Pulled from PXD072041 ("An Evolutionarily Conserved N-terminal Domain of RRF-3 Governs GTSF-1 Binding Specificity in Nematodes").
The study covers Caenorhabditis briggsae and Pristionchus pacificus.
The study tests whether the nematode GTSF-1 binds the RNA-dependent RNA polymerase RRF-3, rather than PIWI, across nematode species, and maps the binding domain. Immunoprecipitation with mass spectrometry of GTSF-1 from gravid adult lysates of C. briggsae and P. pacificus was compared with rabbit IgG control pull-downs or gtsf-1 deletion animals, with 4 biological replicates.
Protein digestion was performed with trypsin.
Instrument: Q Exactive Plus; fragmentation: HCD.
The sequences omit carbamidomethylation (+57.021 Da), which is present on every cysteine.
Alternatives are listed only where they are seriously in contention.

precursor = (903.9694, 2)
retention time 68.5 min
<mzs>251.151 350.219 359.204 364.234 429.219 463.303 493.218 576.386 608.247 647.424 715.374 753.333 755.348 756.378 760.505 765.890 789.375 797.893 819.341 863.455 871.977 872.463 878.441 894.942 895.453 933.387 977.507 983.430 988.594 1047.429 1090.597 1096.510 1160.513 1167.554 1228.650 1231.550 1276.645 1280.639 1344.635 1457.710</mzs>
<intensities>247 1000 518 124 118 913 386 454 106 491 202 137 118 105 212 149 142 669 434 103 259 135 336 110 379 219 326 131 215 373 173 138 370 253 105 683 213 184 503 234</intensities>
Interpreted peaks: y4 (493.218) | y5 +N[Deamidated] (608.247) | y7 +PN (819.341) | y8 +N (933.387) | y9 +N (1047.429) | y10 +L (1160.513) | y11 +A (1231.550) | y12 +I (1344.635) | y13 +L (1457.710) | y14++ +H (797.893) | b3 +VIH (350.219) | b4 +L (463.303) | b5 +I (576.386) | b6 +A (647.424) | b7 +L (760.505) | b9 +NN (988.594) | y4-CH4SO (429.219) | y7-CH4SO (755.348) | y9-CH4SO (983.430) | y10-CH4SO (1096.510) | y11-CH4SO (1167.554) | y12-CH4SO (1280.639) | y14-CH4SO++ (765.890) | y14-NH3++ (789.375) | precursor-NH3++ (895.453) | int IH (251.151) | int IHL (364.234)
Candidate: VIHLIALNNPNN[Deamidated]GNM[Oxidation]R
How sure: 98%
Modified residues: deamidation on N12 and oxidation on M15 | Elemental formula: C76H127N25O24S | Cleavages seen: 10 of 15 | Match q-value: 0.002 | From protein: Cle-1 (WBGene00096046, A0A2A6CIR4) | Location: 662-677 | Order not shown by the fragments: V1-I2, P10-N11, G13-R16